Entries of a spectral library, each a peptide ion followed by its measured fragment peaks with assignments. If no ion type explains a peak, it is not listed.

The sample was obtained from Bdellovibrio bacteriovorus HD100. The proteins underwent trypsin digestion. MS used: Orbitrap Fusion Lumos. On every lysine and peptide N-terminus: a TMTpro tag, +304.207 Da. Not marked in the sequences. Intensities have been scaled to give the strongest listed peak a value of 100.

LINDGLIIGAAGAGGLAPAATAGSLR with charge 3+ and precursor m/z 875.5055
	171.113,3 <int GL>
	242.149,3 <int IGA>
	284.196,5 <int GLI>
	418.297,7 <b1>
	422.238,4 <y9++>
	531.382,7 <b2>
	604.338,4 <y6>
	675.377,4 <y7>
	760.452,7 <b4>
	817.473,44 <b5>
	826.445,4 <y9-NH3>
	843.467,65 <y9>
	902.563,7 <a6>
	914.504,37 <y10>
	930.556,100 <b6>
	1027.586,9 <y11>
	1043.641,41 <b7>
	1084.609,22 <y12>
	1141.630,43 <y13>
	1156.725,12 <b8>
	1212.666,11 <y14>
	1269.689,30 <y15>
	1284.782,4 <b10>
	1340.721,9 <y16>
	1468.783,9 <y18>
Certainty: 99%

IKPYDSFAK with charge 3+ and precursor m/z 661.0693
	305.214,37 <tag ion>
	390.303,16 <a1>
	418.298,38 <b1>
	425.804,35 <b2++>
	451.320,100 <y1>
	522.357,31 <y2>
	613.375,36 <b5++>
	730.425,7 <b7++>
	730.925,8 <b7++ iso1>
	756.456,44 <y4>
	782.453,17 <y8++>
	782.955,19 <y8++ iso1>
	850.599,14 <b2>
	871.481,13 <y5>
	1131.599,49 <y7>
Certainty: 99%

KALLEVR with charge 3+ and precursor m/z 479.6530
	175.119,38 <y1>
	274.187,100 <y2>
	305.214,24 <tag ion>
	369.262,15 <b1++>
	404.781,14 <b2++>
	461.322,24 <b3++>
	517.863,20 <b4++>
	582.384,84 <b5++>
	629.399,10 <y5>
	700.439,10 <y6>
Certainty: 98%

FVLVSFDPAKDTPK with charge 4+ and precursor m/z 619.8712
	120.081,19 <Imm-F>
	207.113,13 <int SF-CO>
	235.107,8 <int SF>
	263.102,6 <int FD>
	274.690,14 <y2++>
	305.214,11 <tag ion>
	350.134,14 <int SFD>
	424.287,6 <a1>
	451.320,18 <y1>
	452.283,32 <b1>
	523.357,5 <a2>
	548.373,84 <y2>
	551.351,77 <b2>
	598.878,11 <y5++>
	601.400,9 <int PAK>
	634.396,8 <y6++>
	636.442,6 <a3>
	649.425,11 <y3>
	664.435,100 <b3>
	673.917,6 <y7-H2O++>
	682.923,65 <y7++>
	716.426,18 <int DPAK>
	740.437,10 <y8++>
	763.503,36 <b4>
	764.444,7 <y4>
	817.473,7 <int PAKDT>
	832.526,16 <b5-H2O>
	850.534,14 <b5>
	857.487,6 <y10++>
	1112.630,12 <b7>
Certainty: 99%

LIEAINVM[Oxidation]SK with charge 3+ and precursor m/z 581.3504
	228.134,6 <int IN>
	247.109,7 <int VM[Oxidation]>
	305.213,15 <tag ion>
	334.192,9 <y3-H2O++>
	418.298,28 <b1>
	451.319,92 <y1>
	531.382,28 <b2>
	538.351,74 <y2>
	621.387,30 <y3-CH4SO>
	660.424,78 <b3>
	685.386,27 <y3>
	703.463,6 <a4>
	713.450,5 <b4-H2O>
	720.458,8 <y4-CH4SO>
	731.461,100 <b4>
	834.500,7 <y5-CH4SO>
	844.545,25 <b5>
	958.588,18 <b6>
Certainty: 99%